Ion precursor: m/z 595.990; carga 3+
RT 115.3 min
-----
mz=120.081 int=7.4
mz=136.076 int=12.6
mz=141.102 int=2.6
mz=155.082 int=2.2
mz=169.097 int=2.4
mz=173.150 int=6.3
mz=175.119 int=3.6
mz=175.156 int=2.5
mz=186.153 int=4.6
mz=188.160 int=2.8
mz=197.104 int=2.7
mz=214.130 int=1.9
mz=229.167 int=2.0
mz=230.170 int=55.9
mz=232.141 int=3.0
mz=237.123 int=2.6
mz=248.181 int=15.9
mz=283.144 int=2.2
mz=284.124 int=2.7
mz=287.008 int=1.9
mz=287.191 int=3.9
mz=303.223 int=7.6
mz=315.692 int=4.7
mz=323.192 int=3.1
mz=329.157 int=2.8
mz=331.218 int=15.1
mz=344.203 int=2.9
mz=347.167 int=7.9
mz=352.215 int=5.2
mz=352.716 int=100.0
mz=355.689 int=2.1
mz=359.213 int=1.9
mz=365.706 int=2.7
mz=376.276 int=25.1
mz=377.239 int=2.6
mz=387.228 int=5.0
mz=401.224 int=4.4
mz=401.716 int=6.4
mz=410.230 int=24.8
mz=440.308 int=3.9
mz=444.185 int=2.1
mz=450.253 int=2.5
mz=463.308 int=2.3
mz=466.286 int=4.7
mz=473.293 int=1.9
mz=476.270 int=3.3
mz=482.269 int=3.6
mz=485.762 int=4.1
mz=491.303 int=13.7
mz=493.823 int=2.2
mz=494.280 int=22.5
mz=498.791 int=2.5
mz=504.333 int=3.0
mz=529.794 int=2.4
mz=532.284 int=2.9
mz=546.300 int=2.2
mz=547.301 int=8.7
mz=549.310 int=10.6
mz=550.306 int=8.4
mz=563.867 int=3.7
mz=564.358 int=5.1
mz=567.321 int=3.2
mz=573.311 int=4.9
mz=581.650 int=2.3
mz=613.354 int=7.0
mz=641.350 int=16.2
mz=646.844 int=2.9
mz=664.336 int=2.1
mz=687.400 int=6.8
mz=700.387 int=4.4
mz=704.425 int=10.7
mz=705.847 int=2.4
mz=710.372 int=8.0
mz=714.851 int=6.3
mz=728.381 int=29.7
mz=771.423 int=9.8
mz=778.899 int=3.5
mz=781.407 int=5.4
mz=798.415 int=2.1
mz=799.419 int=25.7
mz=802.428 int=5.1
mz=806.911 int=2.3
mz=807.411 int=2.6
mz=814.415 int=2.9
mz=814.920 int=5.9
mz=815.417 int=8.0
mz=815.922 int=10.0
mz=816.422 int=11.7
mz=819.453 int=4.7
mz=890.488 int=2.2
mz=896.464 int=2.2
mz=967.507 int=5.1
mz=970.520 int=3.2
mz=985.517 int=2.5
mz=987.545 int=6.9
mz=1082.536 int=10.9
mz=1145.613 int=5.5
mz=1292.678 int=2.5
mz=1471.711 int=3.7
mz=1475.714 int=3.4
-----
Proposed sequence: (tmt)-TYFSAPAN(deam)GRDK(tmt)
How sure: 0.99
Other possibilities: none
Chemical formula: C74[13C]8H126N18[15N]2O24
Matched intensity: 70%
From protein: Collagen alpha-6(VI) chain (COL6A6, A6NMZ7)
Position in protein: 117-128
Precursor neutral mass: 1784.948 Da
Stretches of unproven order: G9-R10
Fragment annotation: 376.276 (y1), 491.303 (y2), 704.425 (y4), 352.716 (y4^2), 819.453 (y5), 410.230 (y5^2), 890.488 (y6), 987.545 (y7), 529.794 (y8^2), 1145.613 (y9), 573.311 (y9^2), 1292.678 (y10), 646.844 (y10^2), 331.218 (b1), 494.280 (b2), 641.350 (b3), 728.381 (b4), 799.419 (b5), 896.464 (b6), 967.507 (b7), 1082.536 (b8), 705.847 (b11^2), 473.293 (y2-H2O), 315.692 (y3-NH3^2), 687.400 (y4-NH3), 344.203 (y4-NH3^2), 802.428 (y5-NH3), 401.224 (y5-H2O^2), 401.716 (y5-NH3^2), 970.520 (y7-NH3), 485.762 (y7-NH3^2), 476.270 (b2-H2O), 710.372 (b4-H2O), 781.407 (b5-H2O), 303.223 (a1), 466.286 (a2), 613.354 (a3), 700.387 (a4), 771.423 (a5), 141.102 (AP-CO internal), 169.097 (AP internal), 214.130 (GR internal), 284.124 (PAN(deam) internal), 329.157 (N(deam)GR internal), 444.185 (N(deam)GRD internal), 120.081 (imm. F), 136.076 (imm. Y), 230.170 (intact tag)

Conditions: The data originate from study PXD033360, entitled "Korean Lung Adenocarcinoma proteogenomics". Sample organism: Homo sapiens. Sample details: material: lung tissue; clinical group: never-smoker lung adenocarcinoma without EGFR or ALK alteration; extract: tryptic peptides, high-pH reversed-phase fraction, global proteome; fraction: 23. Digestion: trypsin. Peptides were fragmented with HCD and the spectra were recorded on Q Exactive.